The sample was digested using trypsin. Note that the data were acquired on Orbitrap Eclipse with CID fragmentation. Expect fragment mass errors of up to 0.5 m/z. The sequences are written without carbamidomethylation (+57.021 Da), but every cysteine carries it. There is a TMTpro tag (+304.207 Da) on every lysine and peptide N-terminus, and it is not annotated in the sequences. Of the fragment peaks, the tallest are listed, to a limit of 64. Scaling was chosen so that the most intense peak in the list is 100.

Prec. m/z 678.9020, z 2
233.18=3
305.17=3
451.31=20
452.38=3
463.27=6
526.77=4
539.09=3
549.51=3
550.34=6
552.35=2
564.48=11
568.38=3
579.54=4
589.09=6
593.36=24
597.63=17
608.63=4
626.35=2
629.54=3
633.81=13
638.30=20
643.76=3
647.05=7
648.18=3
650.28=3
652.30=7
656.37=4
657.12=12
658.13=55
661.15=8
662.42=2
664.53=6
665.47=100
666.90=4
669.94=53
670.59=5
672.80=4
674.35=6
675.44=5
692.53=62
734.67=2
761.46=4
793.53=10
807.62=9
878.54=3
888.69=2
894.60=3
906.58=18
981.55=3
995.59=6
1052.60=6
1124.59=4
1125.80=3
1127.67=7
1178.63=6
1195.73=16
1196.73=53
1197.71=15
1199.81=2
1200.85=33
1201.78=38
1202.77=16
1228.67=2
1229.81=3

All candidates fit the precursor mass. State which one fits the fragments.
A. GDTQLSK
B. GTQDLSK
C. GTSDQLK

It is C, GTSDQLK. Compare the matched b and y ions: 3 for A, 5 for B and 11 for C.

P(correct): 0.99
Fragment ions:
| m/z | ion |
|---|---|
| 451.31 | y1 |
| 564.48 | y2 |
| 692.53 | y3 |
| 807.62 | y4 |
| 894.60 | y5 |
| 995.59 | y6 |
| 463.27 | b2 |
| 550.34 | b3 |
| 665.47 | b4 |
| 793.53 | b5 |
| 906.58 | b6 |
| 888.69 | b6-H2O |
| 878.54 | a6 |
| 669.94 | precursor-H2O^2+ |
| 452.38 | y1 isotope |